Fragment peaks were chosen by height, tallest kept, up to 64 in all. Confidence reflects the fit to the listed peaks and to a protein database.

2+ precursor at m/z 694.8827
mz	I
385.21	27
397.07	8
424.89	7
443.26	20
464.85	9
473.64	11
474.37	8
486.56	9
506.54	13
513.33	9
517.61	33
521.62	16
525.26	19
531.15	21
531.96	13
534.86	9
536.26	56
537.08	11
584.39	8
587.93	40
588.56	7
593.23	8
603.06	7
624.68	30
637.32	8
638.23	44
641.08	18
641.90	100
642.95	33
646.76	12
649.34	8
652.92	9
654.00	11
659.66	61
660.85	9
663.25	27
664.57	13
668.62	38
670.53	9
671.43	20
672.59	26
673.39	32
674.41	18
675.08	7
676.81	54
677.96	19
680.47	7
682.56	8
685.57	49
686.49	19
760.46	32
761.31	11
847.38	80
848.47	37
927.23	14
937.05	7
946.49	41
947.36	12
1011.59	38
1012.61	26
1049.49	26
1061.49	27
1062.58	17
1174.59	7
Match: LTLDVSSC[+57.0215]KPLR
Confidence: very strong
Molecular formula: C59H105N17O19S
Calculated mass: 1387.7493 Da
Mass error: +1.1 ppm
Matched intensity: 35%
Bond coverage: 9 of 11
Order taken from the database: P10-R12
Identified fragments: y3 385.21 | y4 513.33 | y5 673.39 | y6 760.46 | y7 847.38 | y8 946.49 | y9 1061.49 | y10 1174.59 | y10^2 587.93 | y11^2 638.23 | b4 443.26 | parent-H2O^2 685.57 | y5 iso1 674.41 | y6 iso1 761.31 | y7 iso1 848.47 | y8 iso1 947.36 | y9 iso1 1062.58

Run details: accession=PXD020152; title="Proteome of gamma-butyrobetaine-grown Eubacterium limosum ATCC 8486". organism=Eubacterium limosum. Sample details: strain: ATCC 8486; genome: CP019962.1; material: cells; treatment: gamma-butyrobetaine as growth substrate; dose: 50 mM; medium: defined anaerobic low salt medium. Peptides were produced with trypsin as the protease. Source instrument: Orbitrap Fusion. Fragment m/z values are accurate only to about 0.5.